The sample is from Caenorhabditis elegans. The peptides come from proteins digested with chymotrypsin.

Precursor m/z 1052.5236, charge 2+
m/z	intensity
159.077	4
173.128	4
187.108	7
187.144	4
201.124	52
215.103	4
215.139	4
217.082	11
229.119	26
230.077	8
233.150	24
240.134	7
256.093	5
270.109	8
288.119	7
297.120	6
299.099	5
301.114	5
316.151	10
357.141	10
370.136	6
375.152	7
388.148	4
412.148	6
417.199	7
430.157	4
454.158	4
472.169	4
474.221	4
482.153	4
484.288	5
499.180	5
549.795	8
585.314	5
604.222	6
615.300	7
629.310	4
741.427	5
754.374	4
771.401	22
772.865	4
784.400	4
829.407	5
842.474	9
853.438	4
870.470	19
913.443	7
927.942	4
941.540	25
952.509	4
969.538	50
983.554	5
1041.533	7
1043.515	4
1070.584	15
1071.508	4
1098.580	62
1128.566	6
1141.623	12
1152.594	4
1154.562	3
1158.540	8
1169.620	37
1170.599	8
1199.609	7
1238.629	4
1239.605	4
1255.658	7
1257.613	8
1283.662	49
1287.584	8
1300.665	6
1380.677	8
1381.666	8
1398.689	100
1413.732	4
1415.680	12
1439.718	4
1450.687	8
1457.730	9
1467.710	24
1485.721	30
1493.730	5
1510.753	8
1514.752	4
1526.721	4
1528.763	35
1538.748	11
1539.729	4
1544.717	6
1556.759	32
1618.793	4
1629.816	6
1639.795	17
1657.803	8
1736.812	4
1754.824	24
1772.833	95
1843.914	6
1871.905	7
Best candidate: DLEKERVVEANDSATDVTL
Est. probability: 99%
Monoisotopic mass: 2103.0332 Da; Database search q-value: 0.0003; Protein: Probable mitochondrial import inner membrane translocase subunit tin-44 (tin-44, O02161); Protein's organism: Caenorhabditis elegans; Precursor neutral mass: 2103.033 Da; Order not fixed by the main ion series: D1-L2, E3-K4, T18-L19
Explained peaks: 159.077 -> internal SA; 187.108 -> internal DV-CO; 201.124 -> a2+; 215.103 -> internal DV; 215.139 -> y2-H2O+; 217.082 -> internal TD; 229.119 -> b2+; 230.077 -> internal ND; 233.150 -> y2+; 270.109 -> internal ATD-H2O; 288.119 -> internal ATD; 301.114 -> internal AND; 316.151 -> internal TDV; 375.152 -> internal DSAT; 388.148 -> internal ANDS; 417.199 -> internal TDVT; 430.157 -> internal EAND; 484.288 -> internal ERVV; 549.795 -> b9++; 585.314 -> b10++; 615.300 -> b5+; 754.374 -> b6-NH3+; 771.401 -> b6+; 829.407 -> b15++; 842.474 -> a7+; 853.438 -> b7-NH3+; 870.470 -> b7+; 927.942 -> b17-NH3++; 941.540 -> a8+; 952.509 -> b8-NH3+; 969.538 -> b8+; 1043.515 -> parent-H2O++; 1070.584 -> a9+; 1098.580 -> b9+; 1141.623 -> a10+; 1152.594 -> b10-NH3+; 1169.620 -> b10+; 1255.658 -> a11+; 1283.662 -> b11+; 1380.677 -> b12-H2O+; 1381.666 -> b12-NH3+; 1398.689 -> b12+; 1457.730 -> a13+; 1467.710 -> b13-H2O+; 1485.721 -> b13+; 1528.763 -> a14+; 1538.748 -> b14-H2O+; 1539.729 -> b14-NH3+; 1556.759 -> b14+; 1618.793 -> y15+; 1629.816 -> a15+; 1639.795 -> b15-H2O+; 1657.803 -> b15+; 1754.824 -> b16-H2O+; 1772.833 -> b16+; 1843.914 -> a17+; 1871.905 -> b17+